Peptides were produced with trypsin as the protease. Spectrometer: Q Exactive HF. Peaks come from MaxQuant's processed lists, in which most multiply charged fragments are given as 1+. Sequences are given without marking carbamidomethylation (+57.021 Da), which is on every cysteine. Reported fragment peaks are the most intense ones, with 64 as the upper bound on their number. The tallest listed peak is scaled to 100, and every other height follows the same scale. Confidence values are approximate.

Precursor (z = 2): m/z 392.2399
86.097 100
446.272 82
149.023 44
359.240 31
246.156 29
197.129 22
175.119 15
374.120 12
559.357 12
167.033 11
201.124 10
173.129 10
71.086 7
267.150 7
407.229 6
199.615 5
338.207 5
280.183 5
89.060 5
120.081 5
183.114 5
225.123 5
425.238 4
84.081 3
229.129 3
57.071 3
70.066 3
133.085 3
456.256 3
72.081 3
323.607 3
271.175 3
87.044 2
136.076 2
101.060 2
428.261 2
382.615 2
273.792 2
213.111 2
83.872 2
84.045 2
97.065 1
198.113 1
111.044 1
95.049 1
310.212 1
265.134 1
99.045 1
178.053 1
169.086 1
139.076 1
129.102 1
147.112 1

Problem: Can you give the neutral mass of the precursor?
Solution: 782.465 Da, calculated as (m/z − 1.00728) × 2.

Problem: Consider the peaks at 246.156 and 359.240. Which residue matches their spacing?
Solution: Gap 113.084: leucine or isoleucine (L/I), residue mass 113.084.

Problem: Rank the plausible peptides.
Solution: (pyro)-QLLSLAR
Reliability: 0.95
Other contenders: none close

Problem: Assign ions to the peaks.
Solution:
  175.119 y1
  246.156 y2
  359.240 y3
  446.272 y4
  559.357 y5
  280.183 y5(2+)
  225.123 b2
  338.207 b3
  425.238 b4
  229.129 y2-NH3
  428.261 y4-H2O
  271.175 y5-H2O(2+)
  407.229 b4-H2O
  84.045 a1
  197.129 a2
  310.212 a3
  173.129 LS-CO internal
  183.114 LS-H2O internal
  201.124 LS internal
  86.097 imm(L/I)